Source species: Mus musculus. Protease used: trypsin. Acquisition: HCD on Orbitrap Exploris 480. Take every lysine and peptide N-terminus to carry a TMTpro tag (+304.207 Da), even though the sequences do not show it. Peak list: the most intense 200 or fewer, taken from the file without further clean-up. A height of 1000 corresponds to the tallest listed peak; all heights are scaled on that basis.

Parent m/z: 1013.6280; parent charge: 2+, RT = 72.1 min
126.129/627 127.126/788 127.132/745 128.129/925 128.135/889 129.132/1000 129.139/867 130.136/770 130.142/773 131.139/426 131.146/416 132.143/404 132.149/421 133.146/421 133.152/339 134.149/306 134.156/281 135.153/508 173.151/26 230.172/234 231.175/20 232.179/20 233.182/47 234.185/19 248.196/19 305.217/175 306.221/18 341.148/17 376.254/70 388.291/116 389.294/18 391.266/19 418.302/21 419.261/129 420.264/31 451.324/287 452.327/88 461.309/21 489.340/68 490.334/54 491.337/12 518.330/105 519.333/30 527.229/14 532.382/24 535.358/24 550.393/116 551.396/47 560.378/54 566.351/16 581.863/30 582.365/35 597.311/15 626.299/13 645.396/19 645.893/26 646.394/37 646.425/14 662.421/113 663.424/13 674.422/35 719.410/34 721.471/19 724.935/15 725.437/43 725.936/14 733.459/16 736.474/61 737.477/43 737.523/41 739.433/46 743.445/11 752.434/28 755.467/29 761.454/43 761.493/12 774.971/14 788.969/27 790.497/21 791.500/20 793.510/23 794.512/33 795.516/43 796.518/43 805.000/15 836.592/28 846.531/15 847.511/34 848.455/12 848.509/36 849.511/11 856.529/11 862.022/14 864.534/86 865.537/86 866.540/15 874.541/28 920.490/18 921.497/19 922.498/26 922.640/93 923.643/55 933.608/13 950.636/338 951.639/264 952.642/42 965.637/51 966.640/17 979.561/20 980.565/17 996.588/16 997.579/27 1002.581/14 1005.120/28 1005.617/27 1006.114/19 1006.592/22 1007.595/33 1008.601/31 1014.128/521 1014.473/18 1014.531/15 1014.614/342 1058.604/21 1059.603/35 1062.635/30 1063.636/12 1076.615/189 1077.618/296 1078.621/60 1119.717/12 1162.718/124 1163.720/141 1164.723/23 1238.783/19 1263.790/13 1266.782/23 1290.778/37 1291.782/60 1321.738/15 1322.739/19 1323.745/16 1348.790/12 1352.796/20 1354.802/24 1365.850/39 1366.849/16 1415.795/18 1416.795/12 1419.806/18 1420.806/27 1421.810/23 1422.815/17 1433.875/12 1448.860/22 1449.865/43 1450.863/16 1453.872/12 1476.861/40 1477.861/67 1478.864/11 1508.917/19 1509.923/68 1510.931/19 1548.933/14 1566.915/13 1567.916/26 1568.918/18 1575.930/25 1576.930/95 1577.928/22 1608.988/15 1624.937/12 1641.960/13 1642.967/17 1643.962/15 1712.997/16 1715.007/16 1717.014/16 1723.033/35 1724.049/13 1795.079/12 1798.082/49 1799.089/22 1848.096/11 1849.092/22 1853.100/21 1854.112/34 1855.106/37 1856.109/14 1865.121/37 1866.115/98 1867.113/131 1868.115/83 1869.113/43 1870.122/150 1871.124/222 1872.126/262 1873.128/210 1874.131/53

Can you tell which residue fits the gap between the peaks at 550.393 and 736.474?
gap=186.081; residue=tryptophan (W); residue mass=186.079

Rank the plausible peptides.
* NVKPDQWVK [0.99]

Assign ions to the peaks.
reporter ion: 126.129
reporter ion: 127.126
reporter ion: 127.132
reporter ion: 128.129
reporter ion: 128.135
reporter ion: 129.132
reporter ion: 129.139
reporter ion: 130.136
reporter ion: 130.142
reporter ion: 131.139
reporter ion: 131.146
reporter ion: 132.143
reporter ion: 132.149
reporter ion: 133.146
reporter ion: 133.152
reporter ion: 134.149
reporter ion: 134.156
reporter ion: 135.153
intact tag: 305.217
intact tag M+1: 306.221
int. PDQ: 341.148
a(1): 391.266
b(1): 419.261
b(1) M+1: 420.264
y(1): 451.324
y(1) M+1: 452.327
a(2): 490.334
a(2) M+1: 491.337
b(2): 518.330
b(2) M+1: 519.333
int. PDQW: 527.229
y(2)-H2O: 532.382
y(2): 550.393
y(2) M+1: 551.396
b(5)(2+): 581.863
b(5)(2+) M+1: 582.365
int. PDQWV: 626.299
int. KPD: 645.396
b(6)(2+): 645.893
b(6)(2+) M+1: 646.394
y(3): 736.474
y(3) M+1: 737.477
y(4)-NH3: 847.511
y(4)-NH3 M+1: 848.509
y(4)-NH3 M+2: 849.511
y(4): 864.534
y(4) M+1: 865.537
y(4) M+2: 866.540
a(3): 922.640
a(3) M+1: 923.643
b(3)-NH3: 933.608
b(3): 950.636
b(3) M+1: 951.639
b(3) M+2: 952.642
y(5): 979.561
y(5) M+1: 980.565
p-NH3(2+): 1005.120
p-NH3(2+) M+1: 1005.617
p-NH3(2+) M+2: 1006.114
y(6)-H2O: 1058.604
y(6): 1076.615
b(5): 1162.718
b(5) M+1: 1163.720
b(5) M+2: 1164.723
b(6): 1290.778
a(7): 1448.860
b(7): 1476.861
b(7) M+1: 1477.861
b(7) M+2: 1478.864
y(7): 1508.917
b(8): 1575.930